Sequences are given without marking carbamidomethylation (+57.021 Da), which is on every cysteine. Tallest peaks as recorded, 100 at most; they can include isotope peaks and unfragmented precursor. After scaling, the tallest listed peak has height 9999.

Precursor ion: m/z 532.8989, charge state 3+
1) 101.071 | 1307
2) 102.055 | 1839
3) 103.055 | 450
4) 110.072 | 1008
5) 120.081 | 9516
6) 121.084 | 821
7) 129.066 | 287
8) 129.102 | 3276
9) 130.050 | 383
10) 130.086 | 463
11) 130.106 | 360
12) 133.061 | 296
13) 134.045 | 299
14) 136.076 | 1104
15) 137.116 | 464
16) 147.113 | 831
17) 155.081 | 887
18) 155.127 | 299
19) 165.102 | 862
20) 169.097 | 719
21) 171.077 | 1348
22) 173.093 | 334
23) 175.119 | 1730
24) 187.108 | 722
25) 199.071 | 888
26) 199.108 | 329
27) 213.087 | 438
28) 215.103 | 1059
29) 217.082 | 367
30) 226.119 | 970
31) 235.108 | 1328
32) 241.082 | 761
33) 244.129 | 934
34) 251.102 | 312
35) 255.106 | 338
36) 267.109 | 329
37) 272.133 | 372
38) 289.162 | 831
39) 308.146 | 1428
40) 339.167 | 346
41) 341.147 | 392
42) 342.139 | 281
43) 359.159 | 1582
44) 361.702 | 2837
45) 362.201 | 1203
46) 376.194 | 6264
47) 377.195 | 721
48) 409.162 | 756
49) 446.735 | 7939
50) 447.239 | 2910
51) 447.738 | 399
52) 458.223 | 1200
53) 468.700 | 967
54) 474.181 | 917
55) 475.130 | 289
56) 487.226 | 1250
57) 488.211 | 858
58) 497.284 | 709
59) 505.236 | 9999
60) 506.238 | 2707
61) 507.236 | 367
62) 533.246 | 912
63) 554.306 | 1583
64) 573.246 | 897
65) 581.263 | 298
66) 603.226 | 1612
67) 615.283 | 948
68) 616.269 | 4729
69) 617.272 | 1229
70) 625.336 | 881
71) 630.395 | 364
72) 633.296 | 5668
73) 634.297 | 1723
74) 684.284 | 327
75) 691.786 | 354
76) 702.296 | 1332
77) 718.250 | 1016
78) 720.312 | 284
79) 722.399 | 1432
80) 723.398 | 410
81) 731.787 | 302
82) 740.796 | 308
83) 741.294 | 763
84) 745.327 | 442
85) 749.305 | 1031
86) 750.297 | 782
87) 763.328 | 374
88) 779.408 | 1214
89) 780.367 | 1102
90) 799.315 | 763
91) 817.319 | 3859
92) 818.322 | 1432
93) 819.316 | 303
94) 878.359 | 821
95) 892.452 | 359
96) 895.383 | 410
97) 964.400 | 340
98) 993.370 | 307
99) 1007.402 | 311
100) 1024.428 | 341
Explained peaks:
505.236 → y4
120.081 → imm. F
376.194 → y3
633.296 → y5
616.269 → y5-NH3
817.319 → b7
506.238 → y4 isotope
102.055 → imm. E
175.119 → y1
634.297 → y5 isotope
818.322 → b7 isotope
308.146 → y5-H2O++
702.296 → b6
101.071 → imm. Q
487.226 → y4-H2O
617.272 → y5-NH3 isotope
458.223 → b4
780.367 → y6
215.103 → b2
749.305 → y12++
615.283 → y5-H2O
244.129 → int. DK
474.181 → b8-NH3++
573.246 → b5
199.071 → int. ES-H2O
488.211 → y4-NH3
289.162 → y2
121.084 → imm. F isotope
878.359 → y7-NH3
799.315 → b7-H2O
409.162 → b7++
187.108 → a2
377.195 → y3 isotope
895.383 → y7
763.328 → y6-NH3
272.133 → y2-NH3
217.082 → int. ES
691.786 → y11++
1024.428 → y8
964.400 → b8
684.284 → b6-H2O
1007.402 → y8-NH3
740.796 → y12-NH3++
475.130 → int. DN(+0.98)ED
Best candidate: VDKDN(+0.98)EDFQESNR
ID confidence: 0.99
Mods: deamidation on N5
Precursor mass error: +3.1 ppm
Share of listed intensity explained: 59%
Protein: Ceruloplasmin (CP, P00450)
Location: 246-258
Protein's organism: Homo sapiens
Measured neutral mass: 1595.675 Da

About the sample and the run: The sample analysed here came from Homo sapiens. Sample conditions: material: formalin-fixed paraffin-embedded tumor tissue; clinical group: diffuse large B-cell lymphoma; mixed: patient tumor and super-SILAC cell line standard; extract: tryptic peptides, strong anion exchange fractionation. Peptides were produced with trypsin as the protease. Ion dissociation was performed by HCD.